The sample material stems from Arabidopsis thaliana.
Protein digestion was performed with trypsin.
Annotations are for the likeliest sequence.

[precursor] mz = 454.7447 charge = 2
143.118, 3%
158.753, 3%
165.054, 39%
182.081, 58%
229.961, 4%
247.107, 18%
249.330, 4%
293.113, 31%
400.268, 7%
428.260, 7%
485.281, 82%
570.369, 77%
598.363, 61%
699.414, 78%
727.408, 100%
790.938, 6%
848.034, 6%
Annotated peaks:
* 182.08 = y1 +Y
* 428.26 = b4
* 485.28 = b5 +G
* 598.36 = b6 +L
* 727.41 = b7 +E
* 293.11 = y2-H2O
* 400.27 = a4
* 570.37 = a6
* 699.41 = a7
Peptide call: RGTIGLEY (0.99)
Modified residues: none
Elemental formula: C40H65N11O13
Bonds covered: 4 of 7
Specificity: one end was not made by the enzyme